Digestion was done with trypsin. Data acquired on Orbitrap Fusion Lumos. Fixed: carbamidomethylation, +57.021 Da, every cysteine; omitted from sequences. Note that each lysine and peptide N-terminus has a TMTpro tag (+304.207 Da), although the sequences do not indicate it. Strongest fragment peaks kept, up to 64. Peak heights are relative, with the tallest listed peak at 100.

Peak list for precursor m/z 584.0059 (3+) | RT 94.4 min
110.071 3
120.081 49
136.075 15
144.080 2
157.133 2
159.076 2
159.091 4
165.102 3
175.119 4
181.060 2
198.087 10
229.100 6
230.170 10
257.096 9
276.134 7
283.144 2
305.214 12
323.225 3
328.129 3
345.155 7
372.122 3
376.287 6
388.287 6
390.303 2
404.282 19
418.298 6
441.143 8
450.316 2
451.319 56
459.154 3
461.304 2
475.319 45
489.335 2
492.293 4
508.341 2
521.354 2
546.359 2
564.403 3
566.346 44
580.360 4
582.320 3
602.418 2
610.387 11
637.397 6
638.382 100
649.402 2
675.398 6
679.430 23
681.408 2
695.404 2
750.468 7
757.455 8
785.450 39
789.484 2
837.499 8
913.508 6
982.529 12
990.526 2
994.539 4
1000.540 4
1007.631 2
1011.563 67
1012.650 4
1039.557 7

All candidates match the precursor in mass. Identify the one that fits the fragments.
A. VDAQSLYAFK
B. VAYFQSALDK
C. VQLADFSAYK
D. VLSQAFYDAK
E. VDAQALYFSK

B, sequence VAYFQSALDK. Totals of matched b and y ions: 2 for A, 11 for B, 2 for C, 2 for D and 2 for E.

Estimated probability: 0.99
Labelled peaks:
120.081,immonium F
136.075,immonium Y
159.076,int. SA
276.134,int. FQ
305.214,intact tag
376.287,a1
404.282,b1
451.319,y1
475.319,b2
566.346,y2
610.387,a3
638.382,b3
679.430,y3
750.468,y4
757.455,a4
785.450,b4
837.499,y5
913.508,b5
982.529,b6-H2O
1000.540,b6